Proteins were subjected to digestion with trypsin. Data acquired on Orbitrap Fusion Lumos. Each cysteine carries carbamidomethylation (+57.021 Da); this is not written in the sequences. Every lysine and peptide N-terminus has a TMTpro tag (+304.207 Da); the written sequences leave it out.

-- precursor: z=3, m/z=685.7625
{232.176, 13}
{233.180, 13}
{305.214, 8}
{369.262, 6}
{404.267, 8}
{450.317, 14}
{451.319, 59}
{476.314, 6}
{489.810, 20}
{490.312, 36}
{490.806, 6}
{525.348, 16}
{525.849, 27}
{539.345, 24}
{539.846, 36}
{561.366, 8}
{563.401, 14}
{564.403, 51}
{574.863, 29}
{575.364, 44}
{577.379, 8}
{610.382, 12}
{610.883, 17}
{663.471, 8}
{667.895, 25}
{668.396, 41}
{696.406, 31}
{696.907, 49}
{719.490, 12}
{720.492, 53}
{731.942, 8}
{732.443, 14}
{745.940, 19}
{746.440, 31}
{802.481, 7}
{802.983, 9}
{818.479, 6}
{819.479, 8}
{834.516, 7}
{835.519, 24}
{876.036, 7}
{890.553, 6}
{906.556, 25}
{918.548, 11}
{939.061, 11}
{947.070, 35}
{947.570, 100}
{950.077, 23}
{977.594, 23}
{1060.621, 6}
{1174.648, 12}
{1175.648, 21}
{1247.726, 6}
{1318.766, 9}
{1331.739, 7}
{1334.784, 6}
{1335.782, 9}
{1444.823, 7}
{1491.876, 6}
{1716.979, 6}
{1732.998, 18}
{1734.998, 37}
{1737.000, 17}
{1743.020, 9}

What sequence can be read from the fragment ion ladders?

The 3+ precursor at m/z 685.7625 corresponds to a neutral mass of 2054.266 Da.

The y-ion series, read from the C-terminus, with a start of 19.018 (water plus a proton):
y1 451.319: +432.301 = K(+304.21)
y2 564.403: +113.084 = L/I
y3 663.471: +99.068 = V
y4 720.492: +57.021 = G
y5 835.519: +115.027 = D
y6 906.556: +71.037 = A
y7 977.594: +71.038 = A
y ion 1247.726: +270.132 = possibly N + R (order not shown)
y ion 1318.766: +71.040 = A
Last y ion to whole peptide (MH+): 736.51 = K(+304.21) with the terminal +304.21

b series, read from the N-terminus, starting from a proton (1.007):
b ion 1335.782: +1334.775 = a gap that this step does not resolve
b ion 1491.876: +156.094 = possibly R, or G + V (order not shown)
How far from the last b ion to MH+ minus water? 545.39 = possibly K(+304.21) + L/I (order not shown)

The steps fix KA<270.132>AADGVLK, where a mass stands for residues that they leave open. Read L as L or I.

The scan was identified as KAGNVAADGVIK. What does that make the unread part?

GNV accounts for the 270.132 gap (calc. 270.133).
Total: 2054.267 Da calculated, 2054.266 Da from the precursor.

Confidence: 99%
Marked peaks: 305.21 is tag ion; 369.26 is b1 2+; 451.32 is y1; 490.31 is b4 2+; 539.85 is b5 2+; 564.40 is y2; 575.36 is b6 2+; 610.88 is b7 2+; 663.47 is y3; 668.40 is b8 2+; 696.91 is b9 2+; 720.49 is y4; 746.44 is b10 2+; 802.98 is b11 2+; 835.52 is y5; 906.56 is y6; 977.59 is y7; 1247.73 is y10; 1318.77 is y11; 1335.78 is b8; 1491.88 is b10